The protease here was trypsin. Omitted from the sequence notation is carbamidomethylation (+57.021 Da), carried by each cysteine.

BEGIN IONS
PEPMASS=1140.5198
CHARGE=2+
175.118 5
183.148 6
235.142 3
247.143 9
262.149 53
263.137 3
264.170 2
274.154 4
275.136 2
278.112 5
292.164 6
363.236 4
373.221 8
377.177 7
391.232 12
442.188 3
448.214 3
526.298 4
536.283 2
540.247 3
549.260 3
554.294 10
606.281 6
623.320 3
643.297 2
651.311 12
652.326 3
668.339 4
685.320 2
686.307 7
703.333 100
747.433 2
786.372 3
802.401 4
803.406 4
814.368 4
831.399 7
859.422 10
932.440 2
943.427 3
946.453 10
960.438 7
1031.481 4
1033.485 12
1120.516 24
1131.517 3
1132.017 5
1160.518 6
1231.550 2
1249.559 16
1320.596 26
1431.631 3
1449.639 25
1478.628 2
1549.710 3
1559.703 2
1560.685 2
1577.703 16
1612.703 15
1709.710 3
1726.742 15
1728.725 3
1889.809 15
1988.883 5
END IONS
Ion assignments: y1+ at 175.118; int YV-CO at 235.142; y2+ at 262.149; int YV at 263.137; a2+ at 264.170; b2-H2O+ at 274.154; b2-NH3+ at 275.136; int YN at 278.112; b2+ at 292.164; a3+ at 363.236; b3-H2O+ at 373.221; y3+ at 377.177; b3+ at 391.232; int PGTAD at 442.188; y4+ at 448.214; a4+ at 526.298; b4-H2O+ at 536.283; int YVYN at 540.247; y5+ at 549.260; b4+ at 554.294; y6+ at 606.281; b5-NH3+ at 651.311; b5+ at 668.339; y7-H2O+ at 685.320; y7-NH3+ at 686.307; y7+ at 703.333; y8+ at 802.401; a6+ at 803.406; b6-NH3+ at 814.368; b6+ at 831.399; y9+ at 859.422; a7+ at 932.440; y10+ at 946.453; b7+ at 960.438; b8+ at 1031.481; y11+ at 1033.485; y12+ at 1120.516; parent-H2O++ at 1131.517; parent-H2O++ isotope at 1132.017; b9+ at 1160.518; y13-H2O+ at 1231.550; y13+ at 1249.559; y14+ at 1320.596; y15-H2O+ at 1431.631; y15+ at 1449.639; b13+ at 1478.628; a14+ at 1549.710; b14-H2O+ at 1559.703; b14-NH3+ at 1560.685; b14+ at 1577.703; y16+ at 1612.703; y17-NH3+ at 1709.710; y17+ at 1726.742; y18+ at 1889.809; y19+ at 1988.883
Proposed sequence: KYVYNYEAESSSGVPGTADSR
How sure: secure, 99%
Other contenders: -
Chemical formula: C98H146N26O37
Theoretical neutral mass: 2279.0342 Da
Precursor error: -4.0 ppm
Matched intensity: 94%
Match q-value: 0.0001
Observed mass: 2279.025 Da
Order not fixed by the main ion series: K1-Y2